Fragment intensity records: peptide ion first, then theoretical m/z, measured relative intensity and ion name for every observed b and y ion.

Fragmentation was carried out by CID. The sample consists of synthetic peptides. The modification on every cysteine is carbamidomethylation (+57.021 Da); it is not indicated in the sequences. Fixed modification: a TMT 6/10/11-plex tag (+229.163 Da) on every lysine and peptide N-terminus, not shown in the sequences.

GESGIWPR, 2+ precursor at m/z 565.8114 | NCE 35
• mass=175.119 relInt=500 ion=y1
• mass=272.172 relInt=1700 ion=y2
• mass=287.192 relInt=600 ion=b1
• mass=416.234 relInt=3101 ion=b2
• mass=422.719 relInt=100 ion=y7(2+)
• mass=458.251 relInt=1100 ion=y3
• mass=503.266 relInt=700 ion=b3
• mass=560.288 relInt=1000 ion=b4
• mass=571.335 relInt=100 ion=y4
• mass=628.357 relInt=1000 ion=y5
• mass=673.372 relInt=10000 ion=b5
• mass=715.389 relInt=4900 ion=y6
• mass=844.431 relInt=700 ion=y7
• mass=859.451 relInt=9902 ion=b6
• mass=956.504 relInt=1000 ion=b7

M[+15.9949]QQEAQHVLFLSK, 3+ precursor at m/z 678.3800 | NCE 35
• mass=376.276 relInt=1500 ion=y1
• mass=377.206 relInt=300 ion=b1
• mass=463.308 relInt=4199 ion=y2
• mass=536.839 relInt=1000 ion=y7(2+)
• mass=549.764 relInt=7402 ion=b7(2+)
• mass=576.392 relInt=3000 ion=y3
• mass=599.298 relInt=10000 ion=b8(2+)
• mass=600.869 relInt=1700 ion=y8(2+)
• mass=633.323 relInt=300 ion=b3
• mass=636.387 relInt=400 ion=y9(2+)
• mass=655.840 relInt=7798 ion=b9(2+)
• mass=723.460 relInt=4800 ion=y4
• mass=729.374 relInt=5098 ion=b10(2+)
• mass=762.365 relInt=400 ion=b4
• mass=785.916 relInt=3301 ion=b11(2+)
• mass=829.432 relInt=1100 ion=b12(2+)
• mass=833.402 relInt=300 ion=b5
• mass=836.544 relInt=6401 ion=y5
• mass=935.613 relInt=1100 ion=y6
• mass=961.461 relInt=1400 ion=b6
• mass=1072.672 relInt=200 ion=y7
• mass=1098.520 relInt=100 ion=b7

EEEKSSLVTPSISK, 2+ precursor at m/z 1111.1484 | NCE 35
• mass=359.213 relInt=400 ion=b1
• mass=376.276 relInt=1100 ion=y1
• mass=463.308 relInt=2800 ion=y2
• mass=488.255 relInt=600 ion=b2
• mass=576.392 relInt=800 ion=y3
• mass=617.298 relInt=1000 ion=b3
• mass=631.356 relInt=500 ion=b7(2+)
• mass=663.424 relInt=600 ion=y4
• mass=680.890 relInt=1000 ion=b8(2+)
• mass=731.414 relInt=1100 ion=b9(2+)
• mass=760.477 relInt=10000 ion=y5
• mass=779.940 relInt=100 ion=b10(2+)
• mass=803.003 relInt=2800 ion=y11(2+)
• mass=823.456 relInt=600 ion=b11(2+)
• mass=861.524 relInt=6299 ion=y6
• mass=867.524 relInt=2200 ion=y12(2+)
• mass=879.998 relInt=400 ion=b12(2+)
• mass=923.514 relInt=800 ion=b13(2+)
• mass=932.046 relInt=3301 ion=y13(2+)
• mass=960.593 relInt=2300 ion=y7
• mass=974.556 relInt=2100 ion=b4
• mass=1061.588 relInt=1300 ion=b5
• mass=1073.677 relInt=1000 ion=y8
• mass=1148.620 relInt=1000 ion=b6
• mass=1160.709 relInt=1200 ion=y9
• mass=1247.741 relInt=1500 ion=y10
• mass=1261.704 relInt=3101 ion=b7
• mass=1360.772 relInt=6299 ion=b8
• mass=1461.820 relInt=4399 ion=b9
• mass=1558.873 relInt=100 ion=b10
• mass=1604.999 relInt=600 ion=y11
• mass=1645.905 relInt=600 ion=b11
• mass=1734.041 relInt=300 ion=y12
• mass=1758.989 relInt=700 ion=b12
• mass=1846.021 relInt=400 ion=b13
• mass=1863.084 relInt=300 ion=y13

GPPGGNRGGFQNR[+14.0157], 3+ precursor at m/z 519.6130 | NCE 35
• mass=189.135 relInt=1300 ion=y1
• mass=287.192 relInt=2600 ion=b1
• mass=289.656 relInt=200 ion=y4(2+)
• mass=303.178 relInt=600 ion=y2
• mass=318.167 relInt=300 ion=y5(2+)
• mass=346.677 relInt=300 ion=y6(2+)
• mass=384.244 relInt=1200 ion=b2
• mass=424.728 relInt=1500 ion=y7(2+)
• mass=431.236 relInt=1300 ion=y3
• mass=433.246 relInt=2900 ion=b7(2+)
• mass=461.756 relInt=800 ion=b8(2+)
• mass=481.297 relInt=900 ion=b3
• mass=481.749 relInt=1801 ion=y8(2+)
• mass=490.267 relInt=6299 ion=b9(2+)
• mass=510.260 relInt=3401 ion=y9(2+)
• mass=538.319 relInt=3401 ion=b4
• mass=563.801 relInt=1899 ion=b10(2+)
• mass=578.305 relInt=1700 ion=y4
• mass=587.297 relInt=1100 ion=y11(2+)
• mass=595.340 relInt=3501 ion=b5
• mass=627.831 relInt=3799 ion=b11(2+)
• mass=635.326 relInt=2500 ion=y5
• mass=635.824 relInt=6499 ion=y12(2+)
• mass=684.852 relInt=6001 ion=b12(2+)
• mass=692.347 relInt=10000 ion=y6
• mass=709.383 relInt=2300 ion=b6
• mass=848.449 relInt=500 ion=y7
• mass=865.484 relInt=100 ion=b7
• mass=962.492 relInt=500 ion=y8
• mass=1126.595 relInt=200 ion=b10

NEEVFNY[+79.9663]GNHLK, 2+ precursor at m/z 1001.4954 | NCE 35
• mass=344.213 relInt=1100 ion=b1
• mass=376.276 relInt=10000 ion=y1
• mass=473.256 relInt=4600 ion=b2
• mass=489.360 relInt=3799 ion=y2
• mass=520.760 relInt=2700 ion=y6(2+)
• mass=577.781 relInt=700 ion=y7(2+)
• mass=602.298 relInt=8398 ion=b3
• mass=626.419 relInt=4199 ion=y3
• mass=651.316 relInt=400 ion=y8(2+)
• mass=700.850 relInt=600 ion=y9(2+)
• mass=701.367 relInt=9199 ion=b4
• mass=740.462 relInt=2000 ion=y4
• mass=757.319 relInt=900 ion=b10(2+)
• mass=765.371 relInt=1300 ion=y10(2+)
• mass=797.483 relInt=4600 ion=y5
• mass=813.861 relInt=1300 ion=b11(2+)
• mass=829.893 relInt=3401 ion=y11(2+)
• mass=848.435 relInt=7598 ion=b5
• mass=962.478 relInt=8398 ion=b6
• mass=1040.513 relInt=2400 ion=y6
• mass=1154.556 relInt=3201 ion=y7
• mass=1205.508 relInt=3000 ion=b7
• mass=1262.529 relInt=1700 ion=b8
• mass=1301.624 relInt=6499 ion=y8
• mass=1376.572 relInt=3601 ion=b9
• mass=1400.693 relInt=4399 ion=y9
• mass=1513.631 relInt=3000 ion=b10
• mass=1529.735 relInt=1700 ion=y10
• mass=1626.715 relInt=5200 ion=b11
• mass=1658.778 relInt=700 ion=y11

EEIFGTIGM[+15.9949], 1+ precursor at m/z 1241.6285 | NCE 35
• mass=359.213 relInt=200 ion=b1
• mass=488.255 relInt=2200 ion=b2
• mass=601.339 relInt=3101 ion=b3
• mass=641.296 relInt=200 ion=y6
• mass=748.408 relInt=3899 ion=b4
• mass=754.380 relInt=100 ion=y7
• mass=805.429 relInt=2200 ion=b5
• mass=883.423 relInt=100 ion=y8
• mass=906.477 relInt=6699 ion=b6
• mass=1019.561 relInt=10000 ion=b7
• mass=1076.583 relInt=5400 ion=b8

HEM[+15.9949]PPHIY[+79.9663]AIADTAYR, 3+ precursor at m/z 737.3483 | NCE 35
• mass=248.639 relInt=500 ion=b2(2+)
• mass=313.151 relInt=300 ion=y5(2+)
• mass=322.157 relInt=600 ion=b3(2+)
• mass=338.182 relInt=500 ion=y2
• mass=367.229 relInt=1200 ion=b1
• mass=370.684 relInt=200 ion=b4(2+)
• mass=409.219 relInt=500 ion=y3
• mass=419.210 relInt=200 ion=b5(2+)
• mass=440.730 relInt=100 ion=y8(2+)
• mass=487.739 relInt=3999 ion=b6(2+)
• mass=496.272 relInt=2800 ion=b2
• mass=510.267 relInt=10000 ion=y4
• mass=544.281 relInt=1200 ion=b7(2+)
• mass=562.245 relInt=300 ion=y9(2+)
• mass=618.787 relInt=1100 ion=y10(2+)
• mass=625.294 relInt=3301 ion=y5
• mass=643.307 relInt=4500 ion=b3
• mass=665.796 relInt=3601 ion=b8(2+)
• mass=687.316 relInt=3701 ion=y11(2+)
• mass=696.331 relInt=4099 ion=y6
• mass=701.315 relInt=8501 ion=b9(2+)
• mass=740.360 relInt=200 ion=b4
• mass=757.857 relInt=1600 ion=b10(2+)
• mass=784.369 relInt=9600 ion=y13(2+)
• mass=793.375 relInt=900 ion=b11(2+)
• mass=809.415 relInt=2100 ion=y7
• mass=837.413 relInt=300 ion=b5
• mass=850.889 relInt=8999 ion=b12(2+)
• mass=857.887 relInt=1700 ion=y14(2+)
• mass=880.452 relInt=2300 ion=y8
• mass=901.413 relInt=500 ion=b13(2+)
• mass=922.408 relInt=300 ion=y15(2+)
• mass=936.931 relInt=200 ion=b14(2+)
• mass=974.472 relInt=1600 ion=b6
• mass=1018.463 relInt=1600 ion=b15(2+)
• mass=1087.556 relInt=200 ion=b7
• mass=1123.482 relInt=3899 ion=y9
• mass=1236.566 relInt=2600 ion=y10
• mass=1373.625 relInt=200 ion=y11
• mass=1470.678 relInt=200 ion=y12
• mass=1567.730 relInt=200 ion=y13

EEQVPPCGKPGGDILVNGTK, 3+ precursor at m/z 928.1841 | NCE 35
• mass=359.213 relInt=400 ion=b1
• mass=376.276 relInt=300 ion=y1
• mass=477.323 relInt=200 ion=y2
• mass=488.255 relInt=700 ion=b2
• mass=534.345 relInt=600 ion=y3
• mass=616.314 relInt=1500 ion=b3
• mass=648.388 relInt=900 ion=y4
• mass=650.377 relInt=100 ion=y11(2+)
• mass=715.382 relInt=2000 ion=b4
• mass=742.403 relInt=2400 ion=b9(2+)
• mass=747.456 relInt=800 ion=y5
• mass=812.435 relInt=100 ion=b5
• mass=819.440 relInt=200 ion=b11(2+)
• mass=829.006 relInt=300 ion=y12(2+)
• mass=847.950 relInt=1000 ion=b12(2+)
• mass=857.517 relInt=800 ion=y13(2+)
• mass=860.540 relInt=600 ion=y6
• mass=905.464 relInt=2900 ion=b13(2+)
• mass=937.532 relInt=300 ion=y14(2+)
• mass=962.006 relInt=400 ion=b14(2+)
• mass=973.624 relInt=1899 ion=y7
• mass=986.059 relInt=1000 ion=y15(2+)
• mass=1018.548 relInt=600 ion=b15(2+)
• mass=1034.585 relInt=10000 ion=y16(2+)
• mass=1068.082 relInt=600 ion=b16(2+)
• mass=1069.519 relInt=200 ion=b7
• mass=1084.119 relInt=1000 ion=y17(2+)
• mass=1088.651 relInt=100 ion=y8
• mass=1125.104 relInt=500 ion=b17(2+)
• mass=1126.540 relInt=100 ion=b8
• mass=1145.673 relInt=300 ion=y9
• mass=1148.148 relInt=300 ion=y18(2+)
• mass=1153.614 relInt=100 ion=b18(2+)
• mass=1202.694 relInt=100 ion=y10
• mass=1204.138 relInt=200 ion=b19(2+)
• mass=1212.670 relInt=400 ion=y19(2+)
• mass=1299.747 relInt=1899 ion=y11
• mass=1483.798 relInt=100 ion=b9

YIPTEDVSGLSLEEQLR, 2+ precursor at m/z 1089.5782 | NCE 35
• mass=393.234 relInt=3201 ion=b1
• mass=416.262 relInt=400 ion=y3
• mass=506.318 relInt=5000 ion=b2
• mass=545.304 relInt=800 ion=y4
• mass=674.347 relInt=200 ion=y5
• mass=704.418 relInt=300 ion=b4
• mass=787.431 relInt=300 ion=y6
• mass=788.397 relInt=200 ion=y14(2+)
• mass=833.461 relInt=700 ion=b5
• mass=874.463 relInt=1100 ion=y7
• mass=893.465 relInt=400 ion=y16(2+)
• mass=948.488 relInt=3701 ion=b6
• mass=987.547 relInt=200 ion=y8
• mass=1044.568 relInt=900 ion=y9
• mass=1047.556 relInt=800 ion=b7
• mass=1131.600 relInt=1100 ion=y10
• mass=1134.588 relInt=400 ion=b8
• mass=1191.609 relInt=200 ion=b9
• mass=1230.669 relInt=4700 ion=y11
• mass=1304.694 relInt=900 ion=b10
• mass=1345.696 relInt=1200 ion=y12
• mass=1391.726 relInt=300 ion=b11
• mass=1474.738 relInt=300 ion=y13
• mass=1504.810 relInt=200 ion=b12
• mass=1575.786 relInt=300 ion=y14
• mass=1633.852 relInt=700 ion=b13
• mass=1672.839 relInt=10000 ion=y15
• mass=1762.895 relInt=400 ion=b14
• mass=1785.923 relInt=1000 ion=y16
• mass=1890.953 relInt=100 ion=b15

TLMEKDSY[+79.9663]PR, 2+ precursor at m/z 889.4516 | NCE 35
• mass=272.172 relInt=400 ion=y2
• mass=331.218 relInt=500 ion=b1
• mass=444.302 relInt=700 ion=b2
• mass=515.201 relInt=300 ion=y3
• mass=575.342 relInt=800 ion=b3
• mass=588.839 relInt=1000 ion=b6(2+)
• mass=602.233 relInt=8701 ion=y4
• mass=632.355 relInt=200 ion=b7(2+)
• mass=667.804 relInt=100 ion=y8(2+)
• mass=704.385 relInt=2100 ion=b4
• mass=717.260 relInt=800 ion=y5
• mass=724.346 relInt=500 ion=y9(2+)
• mass=753.869 relInt=300 ion=b8(2+)
• mass=802.396 relInt=500 ion=b9(2+)
• mass=1061.643 relInt=1100 ion=b5
• mass=1074.518 relInt=1300 ion=y6
• mass=1176.670 relInt=10000 ion=b6
• mass=1203.561 relInt=300 ion=y7
• mass=1263.702 relInt=400 ion=b7
• mass=1334.601 relInt=500 ion=y8
• mass=1447.685 relInt=400 ion=y9
• mass=1506.732 relInt=500 ion=b8
• mass=1603.784 relInt=300 ion=b9

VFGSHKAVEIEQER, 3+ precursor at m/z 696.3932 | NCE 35
• mass=329.239 relInt=1177 ion=b1
• mass=432.220 relInt=1765 ion=y3
• mass=476.307 relInt=1177 ion=b2
• mass=533.328 relInt=588 ion=b3
• mass=557.842 relInt=3530 ion=b6(2+)
• mass=561.263 relInt=1177 ion=y4
• mass=593.361 relInt=2942 ion=b7(2+)
• mass=620.361 relInt=2354 ion=b4
• mass=642.895 relInt=9414 ion=b8(2+)
• mass=665.880 relInt=3530 ion=y9(2+)
• mass=674.347 relInt=8237 ion=y5
• mass=707.416 relInt=6470 ion=b9(2+)
• mass=734.409 relInt=1765 ion=y10(2+)
• mass=757.419 relInt=588 ion=b5
• mass=763.958 relInt=3530 ion=b10(2+)
• mass=777.925 relInt=1177 ion=y11(2+)
• mass=803.389 relInt=1765 ion=y6
• mass=806.436 relInt=2942 ion=y12(2+)
• mass=828.480 relInt=5884 ion=b11(2+)
• mass=879.970 relInt=10000 ion=y13(2+)
• mass=892.509 relInt=2354 ion=b12(2+)
• mass=902.458 relInt=1177 ion=y7
• mass=957.030 relInt=8237 ion=b13(2+)
• mass=973.495 relInt=2354 ion=y8